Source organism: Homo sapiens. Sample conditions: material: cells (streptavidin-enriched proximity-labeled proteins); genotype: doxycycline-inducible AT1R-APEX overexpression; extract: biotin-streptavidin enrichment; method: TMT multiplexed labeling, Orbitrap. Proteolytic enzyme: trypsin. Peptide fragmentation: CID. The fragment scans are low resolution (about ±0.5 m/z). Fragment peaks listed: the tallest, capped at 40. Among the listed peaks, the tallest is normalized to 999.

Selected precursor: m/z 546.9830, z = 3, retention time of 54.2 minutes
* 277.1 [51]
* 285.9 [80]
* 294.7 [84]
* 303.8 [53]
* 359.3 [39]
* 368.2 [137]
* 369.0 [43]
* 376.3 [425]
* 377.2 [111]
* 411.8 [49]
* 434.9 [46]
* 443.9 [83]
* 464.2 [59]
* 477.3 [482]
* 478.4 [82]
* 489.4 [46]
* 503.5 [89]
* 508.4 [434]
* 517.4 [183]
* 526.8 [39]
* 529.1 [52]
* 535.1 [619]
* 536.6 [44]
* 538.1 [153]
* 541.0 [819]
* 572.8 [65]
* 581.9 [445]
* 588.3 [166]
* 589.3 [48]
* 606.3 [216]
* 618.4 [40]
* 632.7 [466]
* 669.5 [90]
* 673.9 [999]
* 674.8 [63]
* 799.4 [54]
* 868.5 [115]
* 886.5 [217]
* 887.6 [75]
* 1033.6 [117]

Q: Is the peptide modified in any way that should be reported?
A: Yes, the following: a TMT 6/10/11-plex tag on the N-terminus and a TMT 6/10/11-plex tag on K10.

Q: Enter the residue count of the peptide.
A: Length: 10 residues.

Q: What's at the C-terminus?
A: Lysine (K).

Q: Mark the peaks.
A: {"376.3": "y1 +K[TMT6plex]", "477.3": "y2 +T", "606.3": "y3 +E", "303.8": "y3++", "799.4": "b5", "886.5": "b6 +S", "443.9": "b6++", "1033.6": "b7 +F", "517.4": "b7++", "581.9": "b8++ +E", "632.7": "b9++ +T", "359.3": "y1-NH3", "588.3": "y3-H2O", "411.8": "y5-H2O++", "526.8": "y7-H2O++", "868.5": "b6-H2O", "434.9": "b6-H2O++", "508.4": "b7-H2O++", "572.8": "b8-H2O++", "541.0": "p-H2O+++", "377.2": "y1 13C", "887.6": "b6 13C"}

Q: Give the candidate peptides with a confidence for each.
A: [TMT6plex]-LLLDDSFETK[TMT6plex] 99%